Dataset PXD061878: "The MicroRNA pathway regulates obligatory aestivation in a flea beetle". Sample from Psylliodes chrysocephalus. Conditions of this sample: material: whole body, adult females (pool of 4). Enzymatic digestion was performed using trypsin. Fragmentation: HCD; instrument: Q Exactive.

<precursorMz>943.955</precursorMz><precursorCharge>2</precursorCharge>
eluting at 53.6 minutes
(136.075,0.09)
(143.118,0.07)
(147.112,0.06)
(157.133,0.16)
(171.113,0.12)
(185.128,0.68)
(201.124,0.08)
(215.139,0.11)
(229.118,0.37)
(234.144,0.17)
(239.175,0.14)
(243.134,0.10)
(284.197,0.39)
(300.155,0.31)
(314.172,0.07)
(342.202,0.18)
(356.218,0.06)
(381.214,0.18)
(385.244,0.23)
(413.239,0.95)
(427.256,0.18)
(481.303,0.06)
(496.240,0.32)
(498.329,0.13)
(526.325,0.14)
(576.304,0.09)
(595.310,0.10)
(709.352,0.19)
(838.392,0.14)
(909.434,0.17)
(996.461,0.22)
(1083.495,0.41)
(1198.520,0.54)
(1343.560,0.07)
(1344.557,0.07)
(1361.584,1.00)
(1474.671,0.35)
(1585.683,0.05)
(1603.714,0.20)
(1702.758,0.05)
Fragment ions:
- y1 +K, 147.112
- y2 +S, 234.144
- y3 +F, 381.214
- y4 +D, 496.240
- y5 +V, 595.310
- y6 +N, 709.352
- y7 +E, 838.392
- y8 +A, 909.434
- y9 +S, 996.461
- y10 +S, 1083.495
- y11 +D, 1198.520
- y12 +Y, 1361.584
- y13 +I, 1474.671
- y14 +E, 1603.714
- b2 +IA, 185.128
- b3 +V, 284.197
- b4 +E, 413.239
- b5 +I, 526.325
- y12-NH3, 1344.557
- a2, 157.133
- a4, 385.244
- a5, 498.329
- internal AV-CO, 143.118
- internal AV, 171.113
- internal VE-CO, 201.124
- internal EI-CO, 215.139
- internal VE, 229.118
- internal EI, 243.134
- internal AVE, 300.155
- internal VEI, 342.202
- immonium Y, 136.075
Call: IAVEIYDSSAENVDFSK - 0.99
Elemental formula: C83H127N19O31; Calculated monoisotopic mass: 1885.8945 Da; Intensity explained: 91%; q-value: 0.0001; Taxon: Psylliodes chrysocephalus; Measured neutral mass: 1885.895 Da